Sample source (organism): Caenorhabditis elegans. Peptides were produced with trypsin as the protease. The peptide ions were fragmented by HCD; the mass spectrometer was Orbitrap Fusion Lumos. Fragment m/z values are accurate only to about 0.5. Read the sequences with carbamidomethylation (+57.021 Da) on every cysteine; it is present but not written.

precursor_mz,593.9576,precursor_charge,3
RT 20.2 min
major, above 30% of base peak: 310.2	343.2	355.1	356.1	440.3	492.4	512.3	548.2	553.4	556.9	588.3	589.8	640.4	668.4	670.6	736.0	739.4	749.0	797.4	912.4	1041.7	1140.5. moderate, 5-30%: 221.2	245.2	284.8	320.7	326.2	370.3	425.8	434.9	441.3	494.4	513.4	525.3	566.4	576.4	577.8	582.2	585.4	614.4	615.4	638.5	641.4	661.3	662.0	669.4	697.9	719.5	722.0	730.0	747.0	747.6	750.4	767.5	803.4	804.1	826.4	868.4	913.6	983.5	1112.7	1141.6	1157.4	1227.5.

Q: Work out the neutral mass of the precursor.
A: The expression (m/z − 1.00728) × 3 evaluates to 1778.851 Da.

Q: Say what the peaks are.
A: y2 310.2, b3-NH3 326.2, b3 343.2, y6++ 370.3, y7-H2O++ 425.8, y7++ 434.9, b4 440.3, y8++ 492.4, y4-H2O 494.4, y4 512.3, y4 iso1 513.4, a5 525.3, b5 553.4, y9++ 556.9, p-H2O+++ 588.3, y10++ 614.4, y5 640.4, y5 iso1 641.4, b6 668.4, b6 iso1 669.4, b12++ 670.6, y12++ 719.5, b13++ 736.0, y6 739.4, b7 797.4, y14-H2O++ 803.4, y7 868.4, b8 912.4, b8 iso1 913.6, y8 983.5, y9 1112.7, b10 1140.5, b10 iso1 1141.6, y10 1227.5

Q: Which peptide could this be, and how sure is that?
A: RGEPLDEDEVKAMYK 0.99

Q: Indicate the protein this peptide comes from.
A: Myosin regulatory light chain 1 (mlc-1, P19625), residues 126 to 140 (other genes whose proteins hold it: 1).

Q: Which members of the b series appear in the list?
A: b3, b4, b5, b6, b7, b8, b10, b12 and b13.

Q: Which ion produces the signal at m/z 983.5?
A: m/z 983.5 is identified as y8, representing the last 8 residues (DEVKAMYK), charge 1+.